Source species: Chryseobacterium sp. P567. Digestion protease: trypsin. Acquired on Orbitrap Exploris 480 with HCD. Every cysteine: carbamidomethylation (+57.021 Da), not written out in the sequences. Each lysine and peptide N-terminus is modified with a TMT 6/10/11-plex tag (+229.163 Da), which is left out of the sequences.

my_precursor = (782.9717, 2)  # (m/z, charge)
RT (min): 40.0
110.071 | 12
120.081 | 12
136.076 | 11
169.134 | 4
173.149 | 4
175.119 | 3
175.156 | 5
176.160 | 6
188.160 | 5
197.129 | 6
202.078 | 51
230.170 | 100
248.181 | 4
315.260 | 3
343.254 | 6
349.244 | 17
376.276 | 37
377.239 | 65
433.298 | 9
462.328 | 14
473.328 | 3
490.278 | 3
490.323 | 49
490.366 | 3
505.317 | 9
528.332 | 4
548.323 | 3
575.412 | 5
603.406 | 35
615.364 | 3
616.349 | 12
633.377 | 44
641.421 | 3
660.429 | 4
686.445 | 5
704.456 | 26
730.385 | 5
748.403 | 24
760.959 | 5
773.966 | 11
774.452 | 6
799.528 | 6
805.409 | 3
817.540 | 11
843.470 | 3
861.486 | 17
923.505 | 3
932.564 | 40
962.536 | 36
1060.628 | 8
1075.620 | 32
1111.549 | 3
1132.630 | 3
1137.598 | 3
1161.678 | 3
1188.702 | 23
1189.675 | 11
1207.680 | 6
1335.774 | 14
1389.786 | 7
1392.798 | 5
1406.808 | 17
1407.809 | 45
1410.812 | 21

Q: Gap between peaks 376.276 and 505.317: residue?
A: A residue mass of 129.043, that of glutamate (E), matches the observed gap of 129.041.

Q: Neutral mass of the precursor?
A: (m/z − 1.00728) × 2 = 1563.929 Da.

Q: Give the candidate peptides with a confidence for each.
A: FILTLDQEK
Certainty: 99%

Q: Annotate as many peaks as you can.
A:
120.081  imm F
230.170  tag ion
349.244  a(1)
376.276  y(1)
377.239  b(1)
462.328  a(2)
490.323  b(2)
505.317  y(2)
575.412  a(3)
603.406  b(3)
615.364  y(3)-H2O
616.349  y(3)-NH3
633.377  y(3)
686.445  b(4)-H2O
704.456  b(4)
748.403  y(4)
773.966  prec-H2O++
774.452  prec-NH3++
799.528  b(5)-H2O
817.540  b(5)
843.470  y(5)-H2O
861.486  y(5)
932.564  b(6)
962.536  y(6)
1060.628  b(7)
1075.620  y(7)
1161.678  a(8)
1188.702  y(8)
1189.675  b(8)

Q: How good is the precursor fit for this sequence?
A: A theoretical m/z of 782.9712 puts the error at +0.7 ppm.